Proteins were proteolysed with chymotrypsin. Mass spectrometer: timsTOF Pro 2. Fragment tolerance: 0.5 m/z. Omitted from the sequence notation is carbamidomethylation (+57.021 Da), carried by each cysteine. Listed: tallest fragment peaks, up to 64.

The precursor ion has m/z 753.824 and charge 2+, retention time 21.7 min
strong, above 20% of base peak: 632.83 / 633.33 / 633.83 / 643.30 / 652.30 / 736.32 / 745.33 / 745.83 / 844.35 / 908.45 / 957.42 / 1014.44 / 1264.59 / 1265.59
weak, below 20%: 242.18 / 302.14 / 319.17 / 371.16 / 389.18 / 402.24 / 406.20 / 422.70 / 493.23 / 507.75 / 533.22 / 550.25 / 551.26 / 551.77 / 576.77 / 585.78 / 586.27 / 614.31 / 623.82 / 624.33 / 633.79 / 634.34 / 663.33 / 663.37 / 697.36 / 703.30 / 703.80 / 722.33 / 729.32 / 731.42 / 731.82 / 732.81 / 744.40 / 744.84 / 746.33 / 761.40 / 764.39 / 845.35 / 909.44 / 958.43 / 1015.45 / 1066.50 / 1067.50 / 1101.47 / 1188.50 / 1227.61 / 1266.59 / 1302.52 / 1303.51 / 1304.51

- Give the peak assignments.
  y2	319.17
y3	406.20
y4	493.23
y5	550.25
y6	663.33
b4	402.24
b6	614.31
b7	729.32
b8	844.35
b8++	422.70
b9	957.42
b10	1014.44
b10++	507.75
b11	1101.47
b11++	551.26
b12	1188.50
b13	1302.52
y2-NH3	302.14
y3-NH3	389.18
y5-NH3	533.22
y7-NH3	761.40
a6	586.27
precursor-H2O++	744.84
b8 isotope	845.35
b9 isotope	958.43
b10 isotope	1015.45

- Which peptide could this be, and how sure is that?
  1. RSASPDDDLGSSNW, probability 99%

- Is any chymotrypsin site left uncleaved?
  1 missed: after L9.

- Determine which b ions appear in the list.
  b4, b6, b7, b8, b9, b10, b11, b12 and b13.

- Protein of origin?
  Small acidic protein (SMAP, O00193), residues 14 to 27.